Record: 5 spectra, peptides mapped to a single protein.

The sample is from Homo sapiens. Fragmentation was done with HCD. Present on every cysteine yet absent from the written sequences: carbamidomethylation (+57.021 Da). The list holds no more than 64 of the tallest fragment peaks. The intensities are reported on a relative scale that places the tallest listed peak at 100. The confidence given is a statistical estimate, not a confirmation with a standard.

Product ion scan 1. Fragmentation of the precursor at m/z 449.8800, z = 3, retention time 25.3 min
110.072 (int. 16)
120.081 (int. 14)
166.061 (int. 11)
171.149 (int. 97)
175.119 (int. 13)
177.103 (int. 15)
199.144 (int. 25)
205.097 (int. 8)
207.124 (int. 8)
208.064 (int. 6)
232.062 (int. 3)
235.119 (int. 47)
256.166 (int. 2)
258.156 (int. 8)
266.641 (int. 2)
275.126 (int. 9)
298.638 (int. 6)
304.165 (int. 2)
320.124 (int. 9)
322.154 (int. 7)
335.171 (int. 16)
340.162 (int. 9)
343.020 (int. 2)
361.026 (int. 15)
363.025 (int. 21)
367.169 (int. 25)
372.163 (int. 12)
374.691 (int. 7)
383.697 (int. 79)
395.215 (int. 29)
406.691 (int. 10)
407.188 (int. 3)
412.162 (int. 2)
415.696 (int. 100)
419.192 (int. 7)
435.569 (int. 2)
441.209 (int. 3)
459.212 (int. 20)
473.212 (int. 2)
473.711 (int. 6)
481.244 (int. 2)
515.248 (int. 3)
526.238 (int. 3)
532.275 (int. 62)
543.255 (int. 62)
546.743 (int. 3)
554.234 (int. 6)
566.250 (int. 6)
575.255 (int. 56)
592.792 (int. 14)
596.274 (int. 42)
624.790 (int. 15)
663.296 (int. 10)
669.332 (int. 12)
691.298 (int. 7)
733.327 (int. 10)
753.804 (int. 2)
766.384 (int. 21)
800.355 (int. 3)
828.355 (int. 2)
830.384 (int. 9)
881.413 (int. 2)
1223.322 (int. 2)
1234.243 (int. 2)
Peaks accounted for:
  175.12 y1 +R
  322.15 y2 +M(ox)
  459.21 y3 +H
  596.27 y4 +H
  298.64 y4^2+
  733.33 y5 +H
  367.17 y5^2+
  830.38 y6 +P
  415.70 y6^2+
  473.21 y7^2+ +D
  546.74 y8^2+ +F
  575.26 y9^2+ +G
  624.79 y10^2+ +V
  199.14 b2 +VV
  256.17 b3 +G
  258.16 y2-CH4SO
  395.22 y3-CH4SO
  532.28 y4-CH4SO
  266.64 y4-CH4SO^2+
  669.33 y5-CH4SO
  335.17 y5-CH4SO^2+
  766.38 y6-CH4SO
  383.70 y6-CH4SO^2+
  407.19 y6-NH3^2+
  881.41 y7-CH4SO
  441.21 y7-CH4SO^2+
  543.26 y9-CH4SO^2+
  566.25 y9-H2O^2+
  592.79 y10-CH4SO^2+
  171.15 a2
  177.10 internal GF-CO
  205.10 internal GF
  207.12 internal PH-CO
  235.12 internal PH
  275.13 internal HH
  304.17 internal VGF
  320.12 internal GFD
  419.19 internal VGFD
  110.07 immonium H
  120.08 immonium F
What it could be:
* VVGFDPHHHM(ox)R (0.90)

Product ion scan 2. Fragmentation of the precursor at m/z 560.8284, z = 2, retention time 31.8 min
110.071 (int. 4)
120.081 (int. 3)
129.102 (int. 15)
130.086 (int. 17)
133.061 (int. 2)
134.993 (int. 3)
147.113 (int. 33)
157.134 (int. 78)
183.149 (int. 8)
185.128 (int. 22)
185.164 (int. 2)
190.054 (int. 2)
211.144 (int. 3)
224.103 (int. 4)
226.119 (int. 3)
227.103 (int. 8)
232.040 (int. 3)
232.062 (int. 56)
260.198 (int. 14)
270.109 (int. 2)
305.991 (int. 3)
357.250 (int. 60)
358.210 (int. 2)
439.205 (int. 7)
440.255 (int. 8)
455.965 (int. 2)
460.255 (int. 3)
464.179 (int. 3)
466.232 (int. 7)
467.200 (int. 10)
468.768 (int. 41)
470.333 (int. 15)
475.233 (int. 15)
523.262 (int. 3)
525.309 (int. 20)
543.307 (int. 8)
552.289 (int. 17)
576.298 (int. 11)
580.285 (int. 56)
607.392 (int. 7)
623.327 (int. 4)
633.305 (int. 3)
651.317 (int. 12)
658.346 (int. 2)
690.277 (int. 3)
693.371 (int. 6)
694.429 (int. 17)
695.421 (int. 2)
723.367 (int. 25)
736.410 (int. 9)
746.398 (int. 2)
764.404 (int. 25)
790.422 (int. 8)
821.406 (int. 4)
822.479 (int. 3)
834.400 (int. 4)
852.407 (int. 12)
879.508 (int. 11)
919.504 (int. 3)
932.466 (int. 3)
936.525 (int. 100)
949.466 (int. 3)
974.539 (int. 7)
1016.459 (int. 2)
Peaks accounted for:
  147.11 y1 +K
  260.20 y2 +I
  357.25 y3 +P
  470.33 y4 +L
  607.39 y5 +H
  694.43 y6 +S
  822.48 y7 +Q
  879.51 y8 +G
  440.26 y8^2+
  936.53 y9 +G
  468.77 y9^2+
  525.31 y10^2+ +L
  185.13 b2 +AL
  651.32 b7
  764.40 b8 +L
  974.54 b10 +PI
  129.10 y1-H2O
  130.09 y1-NH3
  919.50 y9-NH3
  460.26 y9-NH3^2+
  633.31 b7-H2O
  746.40 b8-H2O
  157.13 a2
  623.33 a7
  736.41 a8
  183.15 internal LP-CO
  211.14 internal LP
  110.07 immonium H
What it could be:
* ALGGQSHLPIK (0.99)

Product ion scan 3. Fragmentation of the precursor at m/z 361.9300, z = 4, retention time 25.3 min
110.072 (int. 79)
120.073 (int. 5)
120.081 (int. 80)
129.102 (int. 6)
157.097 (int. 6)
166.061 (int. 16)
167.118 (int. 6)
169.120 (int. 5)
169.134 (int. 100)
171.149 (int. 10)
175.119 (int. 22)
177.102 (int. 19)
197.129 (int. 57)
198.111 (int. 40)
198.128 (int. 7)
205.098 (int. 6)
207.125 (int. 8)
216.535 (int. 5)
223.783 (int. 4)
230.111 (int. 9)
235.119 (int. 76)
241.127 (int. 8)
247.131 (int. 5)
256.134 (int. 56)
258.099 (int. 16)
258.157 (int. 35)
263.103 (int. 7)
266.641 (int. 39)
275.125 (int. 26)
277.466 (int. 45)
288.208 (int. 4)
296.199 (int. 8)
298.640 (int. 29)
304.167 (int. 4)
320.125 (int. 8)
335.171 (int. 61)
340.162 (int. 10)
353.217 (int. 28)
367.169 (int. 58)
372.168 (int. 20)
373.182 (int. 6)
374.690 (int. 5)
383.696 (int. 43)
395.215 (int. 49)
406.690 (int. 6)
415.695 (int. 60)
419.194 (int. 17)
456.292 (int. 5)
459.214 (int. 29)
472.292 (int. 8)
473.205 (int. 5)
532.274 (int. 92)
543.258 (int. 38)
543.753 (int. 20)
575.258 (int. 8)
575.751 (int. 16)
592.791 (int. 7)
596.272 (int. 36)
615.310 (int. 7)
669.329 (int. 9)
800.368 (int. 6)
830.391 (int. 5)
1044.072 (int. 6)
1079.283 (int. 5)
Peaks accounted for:
  175.12 y1 +R
  459.21 y3 +HM(ox)
  230.11 y3^2+
  596.27 y4 +H
  298.64 y4^2+
  367.17 y5^2+ +H
  830.39 y6 +P
  415.70 y6^2+
  277.47 y6^3+
  473.21 y7^2+ +D
  575.26 y9^2+ +GF
  197.13 b2 +PV
  296.20 b3 +V
  353.22 b4 +G
  615.31 b6 +FD
  258.16 y2-CH4SO
  395.22 y3-CH4SO
  198.11 y3-CH4SO^2+
  532.27 y4-CH4SO
  266.64 y4-CH4SO^2+
  669.33 y5-CH4SO
  335.17 y5-CH4SO^2+
  383.70 y6-CH4SO^2+
  543.26 y9-CH4SO^2+
  169.13 a2
  129.10 internal VG-CO
  157.10 internal VG
  177.10 internal GF-CO
  205.10 internal GF
  207.13 internal PH-CO
  235.12 internal PH
  247.13 internal HH-CO
  263.10 internal FD
  275.13 internal HH
  304.17 internal VGF
  320.13 internal GFD
  419.19 internal VGFD
  110.07 immonium H
  120.08 immonium F
What it could be:
* PVVGFDPHHHM(ox)R (0.99)

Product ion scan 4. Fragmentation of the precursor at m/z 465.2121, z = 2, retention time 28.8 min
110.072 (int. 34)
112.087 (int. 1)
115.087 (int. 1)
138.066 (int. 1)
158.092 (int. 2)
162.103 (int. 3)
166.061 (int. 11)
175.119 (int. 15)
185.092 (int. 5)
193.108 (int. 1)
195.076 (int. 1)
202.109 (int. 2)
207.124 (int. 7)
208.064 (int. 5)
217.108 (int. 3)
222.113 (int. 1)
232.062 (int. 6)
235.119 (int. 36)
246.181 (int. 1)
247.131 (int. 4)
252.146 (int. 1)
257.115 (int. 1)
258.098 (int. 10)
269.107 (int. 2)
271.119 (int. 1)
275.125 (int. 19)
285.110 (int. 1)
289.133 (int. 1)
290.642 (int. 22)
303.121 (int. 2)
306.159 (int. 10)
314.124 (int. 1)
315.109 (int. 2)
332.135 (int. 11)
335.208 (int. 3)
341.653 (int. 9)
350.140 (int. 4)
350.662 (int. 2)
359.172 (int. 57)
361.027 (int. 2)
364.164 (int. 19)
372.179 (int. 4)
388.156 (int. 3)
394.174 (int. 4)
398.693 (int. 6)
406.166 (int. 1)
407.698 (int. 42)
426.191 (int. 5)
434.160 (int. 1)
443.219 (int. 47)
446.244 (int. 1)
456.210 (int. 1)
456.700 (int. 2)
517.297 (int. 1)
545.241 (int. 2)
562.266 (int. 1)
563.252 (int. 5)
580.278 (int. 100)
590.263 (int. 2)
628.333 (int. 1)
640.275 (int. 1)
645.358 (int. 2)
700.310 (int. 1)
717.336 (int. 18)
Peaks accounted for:
  175.12 y1 +R
  306.16 y2 +M
  443.22 y3 +H
  580.28 y4 +H
  290.64 y4^2+
  717.34 y5 +H
  359.17 y5^2+
  407.70 y6^2+ +P
  158.09 y1-NH3
  289.13 y2-NH3
  426.19 y3-NH3
  562.27 y4-H2O
  563.25 y4-NH3
  700.31 y5-NH3
  350.66 y5-NH3^2+
  195.08 b2-H2O
  332.14 b3-H2O
  185.09 a2
  456.21 prec-H2O^2+
  456.70 prec-NH3^2+
  207.12 internal PH-CO
  235.12 internal PH
  247.13 internal HH-CO
  269.11 internal HM
  275.13 internal HH
  372.18 internal PHH
  406.17 internal HHM
  640.28 internal PHHHM
  110.07 immonium H
  112.09 immonium R-NH3
What it could be:
* DPHHHMR (0.99)

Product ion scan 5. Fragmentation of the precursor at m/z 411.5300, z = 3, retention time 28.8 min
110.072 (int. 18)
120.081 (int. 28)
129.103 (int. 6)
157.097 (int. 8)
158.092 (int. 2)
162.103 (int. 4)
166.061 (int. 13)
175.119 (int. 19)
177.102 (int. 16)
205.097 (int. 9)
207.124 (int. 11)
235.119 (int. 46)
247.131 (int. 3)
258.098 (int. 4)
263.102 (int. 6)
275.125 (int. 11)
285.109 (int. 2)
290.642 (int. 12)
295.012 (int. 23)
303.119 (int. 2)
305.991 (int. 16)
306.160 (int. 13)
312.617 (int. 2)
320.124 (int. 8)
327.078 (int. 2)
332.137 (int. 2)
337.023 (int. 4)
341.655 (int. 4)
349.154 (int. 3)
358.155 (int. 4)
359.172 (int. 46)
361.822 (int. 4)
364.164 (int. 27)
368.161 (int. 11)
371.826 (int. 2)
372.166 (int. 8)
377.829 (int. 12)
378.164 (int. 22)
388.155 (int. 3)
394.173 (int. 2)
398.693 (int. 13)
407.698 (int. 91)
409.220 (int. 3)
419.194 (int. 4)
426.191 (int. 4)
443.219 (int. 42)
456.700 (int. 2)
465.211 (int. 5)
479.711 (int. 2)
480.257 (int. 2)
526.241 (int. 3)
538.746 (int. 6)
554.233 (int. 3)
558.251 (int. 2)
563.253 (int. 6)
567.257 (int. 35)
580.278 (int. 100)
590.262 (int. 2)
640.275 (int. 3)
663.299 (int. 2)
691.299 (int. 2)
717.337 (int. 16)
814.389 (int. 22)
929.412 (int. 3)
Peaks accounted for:
  175.12 y1 +R
  306.16 y2 +M
  443.22 y3 +H
  580.28 y4 +H
  290.64 y4^2+
  717.34 y5 +H
  359.17 y5^2+
  814.39 y6 +P
  407.70 y6^2+
  929.41 y7 +D
  465.21 y7^2+
  538.75 y8^2+ +F
  567.26 y9^2+ +G
  157.10 b2 +VG
  419.19 b4 +FD
  158.09 y1-NH3
  426.19 y3-NH3
  563.25 y4-NH3
  456.70 y7-NH3^2+
  558.25 y9-H2O^2+
  129.10 a2
  177.10 internal GF-CO
  205.10 internal GF
  207.12 internal PH-CO
  235.12 internal PH
  247.13 internal HH-CO
  263.10 internal FD
  275.13 internal HH
  320.12 internal GFD
  640.28 internal PHHHM
  110.07 immonium H
  120.08 immonium F
What it could be:
* VGFDPHHHMR (0.99)

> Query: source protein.
Transducin-like enhancer protein 4 (TLE4, Q04727).

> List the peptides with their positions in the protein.
ALGGQSHLPIK (175-185), PVVGFDPHHHMR (420-431), VVGFDPHHHMR (421-431), VGFDPHHHMR (422-431), DPHHHMR (425-431).

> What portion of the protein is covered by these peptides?
3% of the sequence (23 out of 773 residues).